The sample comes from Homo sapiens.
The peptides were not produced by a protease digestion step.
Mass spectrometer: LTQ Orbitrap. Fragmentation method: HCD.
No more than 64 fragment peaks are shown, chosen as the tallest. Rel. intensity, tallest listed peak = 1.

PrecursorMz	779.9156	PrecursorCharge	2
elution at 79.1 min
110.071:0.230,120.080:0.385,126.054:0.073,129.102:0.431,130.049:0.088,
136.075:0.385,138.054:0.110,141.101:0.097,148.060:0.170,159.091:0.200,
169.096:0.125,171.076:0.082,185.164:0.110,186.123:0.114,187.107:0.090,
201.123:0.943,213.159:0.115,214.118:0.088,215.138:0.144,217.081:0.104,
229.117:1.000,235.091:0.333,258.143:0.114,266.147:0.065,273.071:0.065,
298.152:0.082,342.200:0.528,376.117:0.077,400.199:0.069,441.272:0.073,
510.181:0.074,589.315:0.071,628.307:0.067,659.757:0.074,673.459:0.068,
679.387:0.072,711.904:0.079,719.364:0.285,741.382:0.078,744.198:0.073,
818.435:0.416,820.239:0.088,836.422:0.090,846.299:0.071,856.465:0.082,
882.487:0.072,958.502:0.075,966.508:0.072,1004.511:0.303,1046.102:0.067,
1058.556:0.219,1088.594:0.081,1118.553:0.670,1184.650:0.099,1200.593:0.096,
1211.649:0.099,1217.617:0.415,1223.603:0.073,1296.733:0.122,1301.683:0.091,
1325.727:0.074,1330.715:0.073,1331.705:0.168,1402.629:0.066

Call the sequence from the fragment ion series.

The neutral mass is 1557.817 Da for the 2+ precursor at m/z 779.9156.

Beginning at water plus a proton (19.018), read the y ions from the C-terminus:
y1 148.060: +129.042 = E
y2 235.091: +87.031 = S
y? 719.364: +484.273 = an unresolved gap
y? 818.435: +99.071 = V
y? 1004.511: +186.076 = W
y? 1118.553: +114.042 = N
y? 1217.617: +99.064 = V
y? 1330.715: +113.098 = L/I
Between the last y ion and the whole peptide (MH+): 228.11 = perhaps D + L/I, or E + V, or M + P (order unknown)

Beginning at a proton (1.007), read the b ions from the N-terminus:
b2 229.117: +228.110 = perhaps D + L/I, or E + V, or M + P (order unknown)
b3 342.200: +113.083 = L/I
b4 441.272: +99.072 = V
b6 741.382: +300.110 = perhaps H + Y, or N + W (order unknown)
b? 1211.649: +470.267 = an unresolved gap
Delta (MH+ - H2O - last b): 329.16 = an unresolved gap

Given the precursor mass, the b ion at 1211.649 and the y ion at 719.364 break bonds that are 371.18 apart: an unresolved gap
Given the precursor mass, the b ion at 1211.649 and the y ion at 235.091 break bonds that are 113.09 apart: L/I

Putting the steps together: [228.110 Da]LVNWV[371.18 Da]LSE. This is not a full sequence. Each L may be isoleucine.

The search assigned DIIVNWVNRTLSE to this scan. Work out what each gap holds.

228.110: DI, 228.111 by calculation
371.18: NRT, 371.192 by calculation
The peptide's calculated mass is 1557.815 Da.

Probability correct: 0.99
Ions assigned: b2 = 229.12; a2 = 201.12; y9 = 1118.55; b3 = 342.20; y7 = 818.44; y10 = 1217.62; y2 = 235.09; y8 = 1004.51; y6 = 719.36; Imm-W = 159.09; y1 = 148.06; internal TL = 215.14; internal IV = 213.16; internal VN-CO = 186.12; internal IV-CO = 185.16; y2-H2O = 217.08; b10 = 1211.65; y10-NH3 = 1200.59; y1-H2O = 130.05; internal VN = 214.12; b6 = 741.38; b4 = 441.27; y11 = 1330.72; internal VNW = 400.20